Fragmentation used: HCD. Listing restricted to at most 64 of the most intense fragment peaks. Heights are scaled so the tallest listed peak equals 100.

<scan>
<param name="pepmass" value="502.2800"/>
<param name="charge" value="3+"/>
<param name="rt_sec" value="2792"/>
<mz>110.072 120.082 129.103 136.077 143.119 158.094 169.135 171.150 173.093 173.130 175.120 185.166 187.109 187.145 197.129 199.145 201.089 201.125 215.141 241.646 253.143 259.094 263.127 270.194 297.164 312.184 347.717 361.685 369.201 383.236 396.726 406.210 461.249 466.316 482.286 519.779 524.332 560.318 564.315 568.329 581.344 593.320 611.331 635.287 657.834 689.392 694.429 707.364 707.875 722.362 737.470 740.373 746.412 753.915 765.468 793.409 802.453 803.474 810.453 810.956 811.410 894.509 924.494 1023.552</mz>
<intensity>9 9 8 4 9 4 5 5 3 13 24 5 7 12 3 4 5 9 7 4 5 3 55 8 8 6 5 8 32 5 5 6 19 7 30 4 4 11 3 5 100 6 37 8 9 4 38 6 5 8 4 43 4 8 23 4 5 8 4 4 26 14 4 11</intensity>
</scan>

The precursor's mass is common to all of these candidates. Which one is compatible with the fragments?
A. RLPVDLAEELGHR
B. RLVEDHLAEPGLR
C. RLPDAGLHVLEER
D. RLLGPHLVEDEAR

The answer is RLPVDLAEELGHR, option A.

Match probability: 99%
Assigned peaks: 175.12 -> y1 | 369.20 -> y3 | 482.29 -> y4 | 241.65 -> y4++ | 611.33 -> y5 | 740.37 -> y6 | 811.41 -> y7 | 406.21 -> y7++ | 924.49 -> y8 | 270.19 -> b2 | 466.32 -> b4 | 581.34 -> b5 | 694.43 -> b6 | 347.72 -> b6++ | 765.47 -> b7 | 383.24 -> b7++ | 894.51 -> b8 | 1023.55 -> b9 | 158.09 -> y1-NH3 | 593.32 -> y5-H2O | 297.16 -> y5-H2O++ | 722.36 -> y6-H2O | 361.69 -> y6-H2O++ | 564.32 -> b5-NH3 | 737.47 -> a7 | 169.14 -> internal PV-CO | 173.09 -> internal AE-CO | 197.13 -> internal PV | 201.09 -> internal AE | 259.09 -> internal EE | 110.07 -> imm(H)